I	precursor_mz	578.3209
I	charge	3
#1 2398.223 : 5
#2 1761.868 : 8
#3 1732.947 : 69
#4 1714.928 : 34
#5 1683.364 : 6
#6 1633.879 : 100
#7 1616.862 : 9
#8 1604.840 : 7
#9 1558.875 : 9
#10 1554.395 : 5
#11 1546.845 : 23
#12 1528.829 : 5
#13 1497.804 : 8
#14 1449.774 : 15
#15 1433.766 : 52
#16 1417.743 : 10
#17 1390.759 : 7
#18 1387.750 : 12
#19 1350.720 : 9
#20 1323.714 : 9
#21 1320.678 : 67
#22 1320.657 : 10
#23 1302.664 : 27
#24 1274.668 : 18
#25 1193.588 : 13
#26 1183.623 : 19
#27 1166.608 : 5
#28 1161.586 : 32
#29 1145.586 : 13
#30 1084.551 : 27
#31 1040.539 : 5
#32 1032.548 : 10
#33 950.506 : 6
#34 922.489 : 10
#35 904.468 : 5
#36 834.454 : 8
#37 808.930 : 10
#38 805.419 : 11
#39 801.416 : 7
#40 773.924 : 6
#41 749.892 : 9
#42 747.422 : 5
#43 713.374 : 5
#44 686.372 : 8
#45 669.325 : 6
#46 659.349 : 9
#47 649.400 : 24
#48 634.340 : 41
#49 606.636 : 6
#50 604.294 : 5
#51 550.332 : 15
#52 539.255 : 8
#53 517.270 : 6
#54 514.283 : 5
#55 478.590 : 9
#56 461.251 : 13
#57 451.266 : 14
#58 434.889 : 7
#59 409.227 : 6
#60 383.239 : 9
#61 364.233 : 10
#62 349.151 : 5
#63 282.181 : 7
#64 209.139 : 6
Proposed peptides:
1) VSILHVYSSLNHVHK [secure]
Modifications: none
Calculated mass: 1731.9420 Da
Precursor error: -0.7 ppm
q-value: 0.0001
Peptide ends: one end was not made by the enzyme
Peak assignments:
m/z 1633.879: y14
m/z 1732.947: p
m/z 1320.678: y11
m/z 1433.766: y12
m/z 634.340: y5
m/z 1302.664: y11-H2O
m/z 1084.551: y9
m/z 649.400: b6
m/z 1546.845: y13
m/z 1183.623: y10
m/z 550.332: b5
m/z 1449.774: b13
m/z 451.266: int. SILH
m/z 461.251: y8++
m/z 364.233: int. ILH
m/z 808.930: y14-NH3++
m/z 1350.720: b12
m/z 383.239: y3
m/z 1616.862: y14-NH3
m/z 478.590: y12+++
m/z 834.454: y7
m/z 282.181: b3-H2O
m/z 773.924: y13++
m/z 747.422: y6
m/z 904.468: y8-NH3
m/z 1528.829: y13-H2O
m/z 1166.608: y10-NH3

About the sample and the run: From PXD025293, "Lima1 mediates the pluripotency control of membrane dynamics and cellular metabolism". Organism(s): Mus musculus. Sample conditions: treatment: proximity-dependent biotinylation of Lima1 interactors; extract: anti-biotin antibody enrichment of biotinylated peptides. Digestion protease: trypsin. What were the spectra measured on? timsTOF Pro. Where isotope peaks gave a fragment's charge, it was converted to its singly charged m/z.